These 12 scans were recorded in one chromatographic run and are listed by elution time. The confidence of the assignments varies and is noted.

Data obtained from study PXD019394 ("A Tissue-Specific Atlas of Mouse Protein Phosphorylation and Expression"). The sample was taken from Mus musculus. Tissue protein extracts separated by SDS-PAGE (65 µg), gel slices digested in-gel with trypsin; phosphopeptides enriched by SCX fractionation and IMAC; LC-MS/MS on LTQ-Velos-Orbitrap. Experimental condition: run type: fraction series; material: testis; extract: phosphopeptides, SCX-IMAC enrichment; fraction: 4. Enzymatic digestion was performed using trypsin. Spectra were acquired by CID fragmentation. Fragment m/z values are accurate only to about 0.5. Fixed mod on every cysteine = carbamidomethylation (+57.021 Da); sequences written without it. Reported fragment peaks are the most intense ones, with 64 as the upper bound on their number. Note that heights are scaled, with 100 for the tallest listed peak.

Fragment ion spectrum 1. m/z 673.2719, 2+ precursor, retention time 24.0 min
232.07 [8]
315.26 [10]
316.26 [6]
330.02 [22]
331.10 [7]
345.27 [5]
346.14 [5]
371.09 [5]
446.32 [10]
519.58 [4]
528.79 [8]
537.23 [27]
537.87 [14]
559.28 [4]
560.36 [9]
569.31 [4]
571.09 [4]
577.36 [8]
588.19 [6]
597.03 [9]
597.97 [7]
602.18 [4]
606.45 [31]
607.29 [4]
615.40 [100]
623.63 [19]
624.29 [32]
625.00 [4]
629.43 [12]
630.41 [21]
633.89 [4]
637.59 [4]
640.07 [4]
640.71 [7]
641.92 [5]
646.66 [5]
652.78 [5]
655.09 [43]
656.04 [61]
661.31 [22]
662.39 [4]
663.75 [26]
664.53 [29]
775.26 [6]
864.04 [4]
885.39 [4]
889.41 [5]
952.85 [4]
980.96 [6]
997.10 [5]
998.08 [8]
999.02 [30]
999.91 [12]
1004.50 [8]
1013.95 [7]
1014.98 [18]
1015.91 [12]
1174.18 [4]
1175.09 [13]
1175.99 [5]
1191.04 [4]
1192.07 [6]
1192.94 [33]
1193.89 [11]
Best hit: SSS[+79.9663]DNNTNTLGR
Confidence in the match: low
Also possible: S[+79.9663]SSDNNTNTLGR, very low; SS[+79.9663]SDNNTNTLGR, very low
Fragment annotation, taking the likeliest candidate: 232.07 -> y2, 345.27 -> y3, 446.32 -> y4, 560.36 -> y5, 571.09 -> b5, 577.36 -> y10-H2O^2+, 624.29 -> parent-H3PO4^2+, 661.31 -> y6, 662.39 -> y6 isotope, 664.53 -> parent-H2O^2+, 889.41 -> y8, 1004.50 -> y9

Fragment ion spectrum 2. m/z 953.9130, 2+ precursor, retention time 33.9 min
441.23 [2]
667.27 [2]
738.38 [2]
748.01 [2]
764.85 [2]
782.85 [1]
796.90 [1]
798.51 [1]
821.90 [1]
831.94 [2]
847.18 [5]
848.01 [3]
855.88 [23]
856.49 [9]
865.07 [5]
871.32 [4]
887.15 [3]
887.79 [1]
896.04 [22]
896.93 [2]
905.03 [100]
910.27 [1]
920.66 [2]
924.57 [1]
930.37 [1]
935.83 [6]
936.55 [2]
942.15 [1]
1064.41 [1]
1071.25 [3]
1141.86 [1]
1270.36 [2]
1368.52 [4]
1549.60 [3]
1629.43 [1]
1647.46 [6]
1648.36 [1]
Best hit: GGVTGS[+79.9663]PEASISGS[+79.9663]KGDLK
Confidence in the match: low
Also possible: GGVTGS[+79.9663]PEASIS[+79.9663]GSKGDLK, low; GGVTGS[+79.9663]PEAS[+79.9663]ISGSKGDLK, very low
Fragment annotation, taking the likeliest candidate: 441.23 -> b6-H3PO4, 667.27 -> b8-H3PO4, 831.94 -> b18-H3PO4^2+, 847.18 -> y16^2+, 871.32 -> y8, 905.03 -> parent-H3PO4^2+, 1071.25 -> y10, 1368.52 -> y13, 1549.60 -> b17-H3PO4, 1647.46 -> b17, 1648.36 -> b17 isotope

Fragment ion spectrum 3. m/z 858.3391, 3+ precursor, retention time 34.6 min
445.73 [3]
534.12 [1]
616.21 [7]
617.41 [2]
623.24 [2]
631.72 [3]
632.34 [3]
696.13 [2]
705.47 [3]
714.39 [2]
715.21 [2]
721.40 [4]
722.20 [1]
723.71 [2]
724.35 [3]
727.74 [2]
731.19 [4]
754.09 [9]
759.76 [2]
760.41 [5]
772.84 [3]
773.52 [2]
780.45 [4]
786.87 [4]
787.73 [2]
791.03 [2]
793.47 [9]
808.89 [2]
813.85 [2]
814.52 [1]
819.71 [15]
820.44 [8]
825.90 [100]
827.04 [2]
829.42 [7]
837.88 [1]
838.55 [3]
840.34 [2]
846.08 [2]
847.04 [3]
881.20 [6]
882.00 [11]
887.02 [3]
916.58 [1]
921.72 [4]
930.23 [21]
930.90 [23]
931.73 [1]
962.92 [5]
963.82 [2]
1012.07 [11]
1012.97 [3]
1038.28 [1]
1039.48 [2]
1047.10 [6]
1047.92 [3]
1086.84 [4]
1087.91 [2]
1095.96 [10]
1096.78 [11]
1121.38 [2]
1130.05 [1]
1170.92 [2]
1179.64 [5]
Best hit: TNS[+79.9663]PAYSDIS[+79.9663]DAGEDGEGKVDSAK
Confidence in the match: moderate
Fragment annotation: 445.73 -> y9^2+, 616.21 -> b6-H3PO4, 631.72 -> y13^2+, 714.39 -> b6, 754.09 -> y22-H3PO4^3+, 772.84 -> y15^2+, 780.45 -> y16-H3PO4^2+, 793.47 -> b15-H3PO4^2+, 820.44 -> y16-H2O^2+, 825.90 -> parent-H3PO4^3+, 829.42 -> y16^2+, 930.23 -> y18^2+, 962.92 -> y19-H3PO4^2+, 1012.07 -> y19^2+, 1047.10 -> y21-H3PO4^2+, 1095.96 -> y21^2+, 1179.64 -> y22^2+

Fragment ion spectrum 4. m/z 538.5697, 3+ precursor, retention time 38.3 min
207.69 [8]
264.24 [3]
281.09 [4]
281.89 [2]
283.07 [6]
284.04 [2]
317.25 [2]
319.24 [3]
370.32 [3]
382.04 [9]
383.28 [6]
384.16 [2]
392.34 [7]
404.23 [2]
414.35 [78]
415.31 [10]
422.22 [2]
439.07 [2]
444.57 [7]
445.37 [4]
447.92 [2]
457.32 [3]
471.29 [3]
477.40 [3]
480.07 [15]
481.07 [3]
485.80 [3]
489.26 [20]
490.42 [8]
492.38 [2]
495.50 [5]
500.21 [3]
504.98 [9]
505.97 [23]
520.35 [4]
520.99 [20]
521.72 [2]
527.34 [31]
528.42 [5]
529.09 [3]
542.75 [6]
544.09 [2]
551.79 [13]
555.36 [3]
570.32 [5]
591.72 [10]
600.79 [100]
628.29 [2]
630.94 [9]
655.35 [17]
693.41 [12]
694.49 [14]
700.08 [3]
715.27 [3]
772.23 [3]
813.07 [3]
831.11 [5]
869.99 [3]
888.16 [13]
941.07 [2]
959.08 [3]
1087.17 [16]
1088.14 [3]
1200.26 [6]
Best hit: SS[+79.9663]SCESLGAQLPAAR
Confidence in the match: low
Also possible: SSS[+79.9663]CESLGAQLPAAR, very low; S[+79.9663]SSCESLGAQLPAAR, very low
Fragment annotation, taking the likeliest candidate: 207.69 -> y4^2+, 392.34 -> y8^2+, 414.35 -> y4, 415.31 -> y4 isotope, 444.57 -> b8^2+, 480.07 -> b9^2+, 492.38 -> y10^2+, 505.97 -> parent-H3PO4^3+, 527.34 -> y5, 528.42 -> y5 isotope, 544.09 -> b10^2+, 551.79 -> b11-H3PO4^2+, 591.72 -> b11-H2O^2+, 600.79 -> b11^2+, 630.94 -> b5, 655.35 -> y6, 700.08 -> b6-H2O, 831.11 -> b7, 888.16 -> b8, 959.08 -> b9, 1087.17 -> b10, 1088.14 -> b10 isotope, 1200.26 -> b11

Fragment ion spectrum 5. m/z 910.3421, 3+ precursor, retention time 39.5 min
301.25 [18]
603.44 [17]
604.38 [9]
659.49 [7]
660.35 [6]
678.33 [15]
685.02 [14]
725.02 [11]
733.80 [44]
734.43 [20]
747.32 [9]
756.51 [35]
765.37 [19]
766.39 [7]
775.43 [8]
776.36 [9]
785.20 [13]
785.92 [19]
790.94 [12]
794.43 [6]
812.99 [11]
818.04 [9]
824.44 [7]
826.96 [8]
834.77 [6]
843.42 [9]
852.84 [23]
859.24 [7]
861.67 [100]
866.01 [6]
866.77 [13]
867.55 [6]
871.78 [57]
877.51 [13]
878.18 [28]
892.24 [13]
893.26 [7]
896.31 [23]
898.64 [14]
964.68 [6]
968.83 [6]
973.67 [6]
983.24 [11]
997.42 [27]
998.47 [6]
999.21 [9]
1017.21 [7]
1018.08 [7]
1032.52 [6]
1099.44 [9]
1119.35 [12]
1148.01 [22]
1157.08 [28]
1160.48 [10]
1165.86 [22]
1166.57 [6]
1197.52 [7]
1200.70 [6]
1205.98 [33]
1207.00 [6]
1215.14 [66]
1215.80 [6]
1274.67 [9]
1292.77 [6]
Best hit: LDSS[+79.9663]EMDHSENEDYTMSS[+79.9663]PLPGK
Confidence in the match: very low
Also possible: LDS[+79.9663]SEMDHSENEDYTMSS[+79.9663]PLPGK, very low; LDSSEMDHS[+79.9663]ENEDYTMSS[+79.9663]PLPGK, very low
Fragment annotation, taking the likeliest candidate: 301.25 -> y3, 678.33 -> y6, 747.32 -> y7-H2O, 765.37 -> y7, 766.39 -> y7 isotope, 775.43 -> y14-H3PO4^2+, 776.36 -> b13-H2O^2+, 785.20 -> b13^2+, 818.04 -> b14-H3PO4^2+, 824.44 -> y14^2+, 866.77 -> b14^2+, 896.31 -> y8, 983.24 -> b16^2+, 997.42 -> y9, 998.47 -> y9 isotope, 1160.48 -> y10, 1165.86 -> b20-H3PO4^2+, 1205.98 -> b20-H2O^2+, 1215.14 -> b20^2+

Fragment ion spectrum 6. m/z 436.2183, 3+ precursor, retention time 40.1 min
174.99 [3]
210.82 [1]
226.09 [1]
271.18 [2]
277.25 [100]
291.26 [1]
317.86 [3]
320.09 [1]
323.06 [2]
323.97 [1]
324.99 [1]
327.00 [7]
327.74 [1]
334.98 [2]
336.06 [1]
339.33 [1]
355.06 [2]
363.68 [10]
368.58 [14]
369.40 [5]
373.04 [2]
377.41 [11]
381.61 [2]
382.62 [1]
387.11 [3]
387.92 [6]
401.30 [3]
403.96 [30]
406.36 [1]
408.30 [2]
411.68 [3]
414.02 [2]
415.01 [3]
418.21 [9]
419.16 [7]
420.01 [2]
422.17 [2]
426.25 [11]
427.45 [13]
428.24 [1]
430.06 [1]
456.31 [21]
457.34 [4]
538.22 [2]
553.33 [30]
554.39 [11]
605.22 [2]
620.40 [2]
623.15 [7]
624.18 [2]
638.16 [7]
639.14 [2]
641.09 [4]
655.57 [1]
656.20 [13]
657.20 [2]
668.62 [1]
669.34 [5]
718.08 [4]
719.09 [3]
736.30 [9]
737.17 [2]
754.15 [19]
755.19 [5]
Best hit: TSS[+79.9663]PTSLPPLAR
Confidence in the match: low
Also possible: TS[+79.9663]SPTSLPPLAR, very low; T[+79.9663]SSPTSLPPLAR, very low
Fragment annotation, taking the likeliest candidate: 174.99 -> y1, 277.25 -> y5^2+, 355.06 -> b4-H3PO4, 377.41 -> y7^2+ or b8-H3PO4^2+, 403.96 -> parent-H3PO4^3+, 456.31 -> y4, 457.34 -> y4 isotope, 553.33 -> y5, 554.39 -> y5 isotope, 623.15 -> b6-H2O, 624.18 -> b6-H2O isotope, 641.09 -> b6, 656.20 -> b7-H3PO4, 657.20 -> b7-H3PO4 isotope, 736.30 -> b7-H2O or y7-NH3, 754.15 -> b7, 755.19 -> b7 isotope

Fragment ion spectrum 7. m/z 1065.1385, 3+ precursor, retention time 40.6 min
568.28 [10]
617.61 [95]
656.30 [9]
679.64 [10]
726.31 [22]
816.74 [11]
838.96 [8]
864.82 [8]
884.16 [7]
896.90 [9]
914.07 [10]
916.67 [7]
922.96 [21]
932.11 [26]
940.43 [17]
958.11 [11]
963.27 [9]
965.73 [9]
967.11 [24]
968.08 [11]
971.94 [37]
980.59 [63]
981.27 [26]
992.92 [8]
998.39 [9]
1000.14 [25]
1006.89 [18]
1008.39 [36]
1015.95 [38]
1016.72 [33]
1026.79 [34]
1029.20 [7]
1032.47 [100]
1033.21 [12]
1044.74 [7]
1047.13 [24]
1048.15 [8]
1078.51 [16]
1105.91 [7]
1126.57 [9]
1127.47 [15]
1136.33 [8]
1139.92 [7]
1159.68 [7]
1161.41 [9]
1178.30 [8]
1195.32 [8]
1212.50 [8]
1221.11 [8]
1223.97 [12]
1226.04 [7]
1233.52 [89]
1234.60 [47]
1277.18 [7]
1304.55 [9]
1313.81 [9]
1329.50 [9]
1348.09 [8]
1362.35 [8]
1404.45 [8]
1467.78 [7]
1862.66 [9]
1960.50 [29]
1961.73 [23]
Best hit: AEPAS[+79.9663]PDS[+79.9663]PKGSSETETEPPVTLASGPAPAR
Confidence in the match: moderate
Also possible: AEPAS[+79.9663]PDSPKGSS[+79.9663]ETETEPPVTLASGPAPAR, very low; AEPAS[+79.9663]PDSPKGS[+79.9663]SETETEPPVTLASGPAPAR, very low
Fragment annotation, taking the likeliest candidate: 568.28 -> y6, 617.61 -> y13^2+, 726.31 -> y8, 816.74 -> b16-H3PO4^2+, 916.67 -> b17^2+, 932.11 -> b18-H3PO4^2+, 940.43 -> y10, 971.94 -> b18-H2O^2+, 981.27 -> b18^2+, 1032.47 -> parent-H3PO4^3+, 1078.51 -> b21-H3PO4^2+, 1127.47 -> b21^2+, 1136.33 -> y12, 1139.92 -> y23^2+, 1178.30 -> b22^2+, 1221.11 -> b24-H3PO4^2+, 1223.97 -> y24^2+, 1233.52 -> y13, 1304.55 -> b25-H2O^2+, 1313.81 -> b25^2+, 1329.50 -> y26^2+, 1862.66 -> b18-H3PO4, 1960.50 -> b18

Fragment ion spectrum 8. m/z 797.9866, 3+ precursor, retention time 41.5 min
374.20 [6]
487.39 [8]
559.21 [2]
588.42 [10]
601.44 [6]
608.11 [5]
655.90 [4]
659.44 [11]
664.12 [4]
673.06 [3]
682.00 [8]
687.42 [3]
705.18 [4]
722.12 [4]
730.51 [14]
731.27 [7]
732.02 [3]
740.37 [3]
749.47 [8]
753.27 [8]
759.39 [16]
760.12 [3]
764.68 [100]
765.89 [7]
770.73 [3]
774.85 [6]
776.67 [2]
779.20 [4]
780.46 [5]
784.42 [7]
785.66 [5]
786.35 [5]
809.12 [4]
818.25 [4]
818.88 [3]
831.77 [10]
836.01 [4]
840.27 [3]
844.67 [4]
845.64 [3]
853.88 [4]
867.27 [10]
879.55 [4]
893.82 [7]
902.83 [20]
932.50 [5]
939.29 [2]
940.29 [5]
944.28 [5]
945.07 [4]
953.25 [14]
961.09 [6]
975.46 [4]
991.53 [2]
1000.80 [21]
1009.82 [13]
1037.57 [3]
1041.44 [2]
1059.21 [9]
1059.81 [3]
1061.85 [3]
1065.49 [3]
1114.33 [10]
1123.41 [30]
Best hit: TGS[+79.9663]TSS[+79.9663]KEDDYESDAATIVQK
Confidence in the match: very low
Also possible: TGS[+79.9663]TS[+79.9663]SKEDDYESDAATIVQK, very low; TGSTS[+79.9663]S[+79.9663]KEDDYESDAATIVQK, very low; T[+79.9663]GSTSS[+79.9663]KEDDYESDAATIVQK, very low
Fragment annotation, taking the likeliest candidate: 374.20 -> y3, 487.39 -> y4, 588.42 -> y5, 659.44 -> y6, 682.00 -> b12-H3PO4^2+, 730.51 -> y7, 818.25 -> b15-H3PO4^2+, 831.77 -> b14^2+, 840.27 -> b8-H3PO4, 853.88 -> b16-H3PO4^2+, 867.27 -> b15^2+, 902.83 -> b16^2+, 932.50 -> y9, 953.25 -> b17^2+, 961.09 -> b18-H3PO4^2+, 1009.82 -> b18^2+, 1059.21 -> b19^2+, 1123.41 -> b20^2+

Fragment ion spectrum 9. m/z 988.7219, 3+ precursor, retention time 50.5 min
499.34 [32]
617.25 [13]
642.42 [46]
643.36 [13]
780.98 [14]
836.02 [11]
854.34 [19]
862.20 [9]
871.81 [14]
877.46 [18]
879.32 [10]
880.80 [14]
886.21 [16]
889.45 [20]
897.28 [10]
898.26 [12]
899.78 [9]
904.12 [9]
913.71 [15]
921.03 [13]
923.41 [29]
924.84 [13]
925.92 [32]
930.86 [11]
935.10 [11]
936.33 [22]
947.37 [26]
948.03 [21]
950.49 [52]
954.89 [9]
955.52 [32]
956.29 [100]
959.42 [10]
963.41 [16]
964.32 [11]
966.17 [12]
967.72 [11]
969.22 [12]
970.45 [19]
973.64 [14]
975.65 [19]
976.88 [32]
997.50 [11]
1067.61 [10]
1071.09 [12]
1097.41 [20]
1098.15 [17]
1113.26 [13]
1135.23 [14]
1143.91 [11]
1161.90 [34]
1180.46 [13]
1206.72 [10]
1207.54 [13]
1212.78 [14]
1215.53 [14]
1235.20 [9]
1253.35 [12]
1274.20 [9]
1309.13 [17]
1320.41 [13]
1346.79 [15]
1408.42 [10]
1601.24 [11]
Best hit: S[+79.9663]S[+79.9663]TCSSGEDSVFSHEPLPEEPCLPR
Confidence in the match: very low
Also possible: S[+79.9663]STCS[+79.9663]SGEDSVFSHEPLPEEPCLPR, very low; S[+79.9663]STCSS[+79.9663]GEDSVFSHEPLPEEPCLPR, very low; SS[+79.9663]TCS[+79.9663]SGEDSVFSHEPLPEEPCLPR, very low
Fragment annotation, taking the likeliest candidate: 499.34 -> y8^2+, 642.42 -> y5, 643.36 -> y5 isotope, 780.98 -> y13^2+, 854.34 -> y14^2+, 904.12 -> y15^2+, 947.37 -> y16^2+, 997.50 -> y8, 1071.09 -> b9, 1097.41 -> b19^2+, 1098.15 -> y19^2+, 1113.26 -> b20-H3PO4^2+, 1161.90 -> b20^2+, 1207.54 -> y10, 1346.79 -> b24-H3PO4^2+ or b23^2+

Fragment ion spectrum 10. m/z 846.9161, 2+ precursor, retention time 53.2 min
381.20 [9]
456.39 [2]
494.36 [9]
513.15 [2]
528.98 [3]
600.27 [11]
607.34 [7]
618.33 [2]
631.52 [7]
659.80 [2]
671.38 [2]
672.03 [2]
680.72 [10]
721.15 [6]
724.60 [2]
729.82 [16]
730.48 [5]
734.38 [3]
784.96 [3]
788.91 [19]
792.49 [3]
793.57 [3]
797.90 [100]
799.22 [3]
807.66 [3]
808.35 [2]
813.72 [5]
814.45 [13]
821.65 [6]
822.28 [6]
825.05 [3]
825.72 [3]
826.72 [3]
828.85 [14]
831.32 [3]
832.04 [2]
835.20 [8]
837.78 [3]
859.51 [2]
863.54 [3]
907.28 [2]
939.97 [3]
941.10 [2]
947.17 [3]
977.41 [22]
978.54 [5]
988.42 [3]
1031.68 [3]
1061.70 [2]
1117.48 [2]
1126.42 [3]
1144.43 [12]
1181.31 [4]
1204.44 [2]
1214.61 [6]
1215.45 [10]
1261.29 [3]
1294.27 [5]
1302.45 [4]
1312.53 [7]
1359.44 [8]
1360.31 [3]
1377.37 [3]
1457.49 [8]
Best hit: FSVGSAS[+79.9663]PSSVLLYAK
Confidence in the match: high
Chemical formula: C74H118N17O26P; Share of listed intensity explained: 58%
Fragment annotation: 381.20 -> y3, 494.36 -> y4, 607.34 -> y5, 618.33 -> b7-H3PO4, 680.72 -> y13^2+ or y14-H3PO4^2+, 729.82 -> y14^2+, 793.57 -> y7, 797.90 -> parent-H3PO4^2+, 977.41 -> y9, 978.54 -> y9 isotope, 988.42 -> b11-H3PO4, 1117.48 -> y11-H3PO4, 1126.42 -> y10-H2O, 1144.43 -> y10, 1181.31 -> b12-H2O, 1204.44 -> y12-H3PO4, 1214.61 -> b13-H3PO4, 1215.45 -> y11, 1302.45 -> y12, 1312.53 -> b13, 1359.44 -> y13, 1360.31 -> y13 isotope, 1457.49 -> b14-H2O

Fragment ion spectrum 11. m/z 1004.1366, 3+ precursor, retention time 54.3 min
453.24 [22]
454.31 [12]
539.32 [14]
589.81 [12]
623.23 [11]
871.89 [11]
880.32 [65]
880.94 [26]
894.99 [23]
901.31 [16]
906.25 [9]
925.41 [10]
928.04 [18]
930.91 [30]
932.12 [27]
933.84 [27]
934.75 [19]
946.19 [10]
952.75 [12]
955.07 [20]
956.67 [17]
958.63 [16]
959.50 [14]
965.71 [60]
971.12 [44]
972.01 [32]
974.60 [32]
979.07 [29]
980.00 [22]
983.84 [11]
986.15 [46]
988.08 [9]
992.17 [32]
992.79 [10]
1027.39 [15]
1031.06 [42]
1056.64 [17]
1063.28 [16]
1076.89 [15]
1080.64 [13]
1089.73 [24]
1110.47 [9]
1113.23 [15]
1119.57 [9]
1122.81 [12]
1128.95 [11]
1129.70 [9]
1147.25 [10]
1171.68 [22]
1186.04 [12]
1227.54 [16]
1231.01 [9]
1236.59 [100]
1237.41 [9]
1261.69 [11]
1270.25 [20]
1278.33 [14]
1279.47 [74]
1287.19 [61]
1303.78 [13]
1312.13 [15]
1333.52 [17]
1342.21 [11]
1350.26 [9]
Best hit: [-17.0265]-QVVQTPNTVLSTPFRT[+79.9663]PSNGAEGLT[+79.9663]PR
Confidence in the match: low
Also possible: [-17.0265]-QVVQTPNTVLST[+79.9663]PFRTPSNGAEGLT[+79.9663]PR, very low; [-17.0265]-QVVQTPNTVLSTPFRT[+79.9663]PS[+79.9663]NGAEGLTPR, very low
Fragment annotation, taking the likeliest candidate: 453.24 -> y3, 539.32 -> b5, 589.81 -> y11^2+, 623.23 -> y5, 880.32 -> y8, 930.91 -> y16^2+, 956.67 -> b17-H2O^2+, 965.71 -> b17^2+, 971.12 -> parent-H3PO4^3+, 974.60 -> y17^2+, 1031.06 -> y18^2+, 1080.64 -> y19^2+ or y11-H3PO4, 1236.59 -> y22^2+, 1261.69 -> y12-H3PO4, 1279.47 -> b24^2+, 1287.19 -> y23^2+

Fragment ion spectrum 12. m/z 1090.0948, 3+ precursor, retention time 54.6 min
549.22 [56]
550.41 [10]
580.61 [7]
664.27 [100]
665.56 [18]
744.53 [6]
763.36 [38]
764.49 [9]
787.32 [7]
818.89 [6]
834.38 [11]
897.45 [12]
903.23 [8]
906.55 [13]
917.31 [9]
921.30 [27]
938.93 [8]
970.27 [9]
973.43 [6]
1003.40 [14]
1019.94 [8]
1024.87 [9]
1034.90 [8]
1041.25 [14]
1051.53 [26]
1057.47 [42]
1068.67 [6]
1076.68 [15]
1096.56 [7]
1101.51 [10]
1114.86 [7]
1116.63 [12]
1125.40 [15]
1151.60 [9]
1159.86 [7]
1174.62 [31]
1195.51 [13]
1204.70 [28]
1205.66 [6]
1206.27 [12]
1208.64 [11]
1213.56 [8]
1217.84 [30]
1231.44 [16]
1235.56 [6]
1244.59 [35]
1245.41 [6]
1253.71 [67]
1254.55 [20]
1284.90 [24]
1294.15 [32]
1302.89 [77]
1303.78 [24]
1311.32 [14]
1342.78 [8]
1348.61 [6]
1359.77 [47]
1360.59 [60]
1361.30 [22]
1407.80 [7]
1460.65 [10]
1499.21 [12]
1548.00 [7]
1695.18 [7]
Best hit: SAVHYDEDS[+79.9663]GS[+79.9663]EEETLQYFSAVDPNYR
Confidence in the match: very low
Also possible: S[+79.9663]AVHYDEDS[+79.9663]GSEEETLQYFSAVDPNYR, very low; S[+79.9663]AVHYDEDSGS[+79.9663]EEETLQYFSAVDPNYR, very low; S[+79.9663]AVHY[+79.9663]DEDSGSEEETLQYFSAVDPNYR, very low
Fragment annotation, taking the likeliest candidate: 549.22 -> y4, 550.41 -> y4 isotope, 664.27 -> y5, 763.36 -> y6, 764.49 -> y6 isotope, 787.32 -> y13^2+, 834.38 -> y7, 906.55 -> b16-H3PO4^2+, 917.31 -> b8, 921.30 -> y8, 970.27 -> b17-H3PO4^2+, 1051.53 -> y9-NH3, 1057.47 -> parent-H3PO4^3+, 1068.67 -> y9, 1125.40 -> b19-H3PO4^2+, 1174.62 -> b19^2+, 1204.70 -> b21-H3PO4^2+, 1213.56 -> y10-H2O, 1217.84 -> b20^2+, 1231.44 -> y10, 1244.59 -> b21-H2O^2+, 1253.71 -> b21^2+, 1294.15 -> b22-H2O^2+, 1302.89 -> b22^2+, 1359.77 -> y11, 1360.59 -> b23^2+, 1548.00 -> b26^2+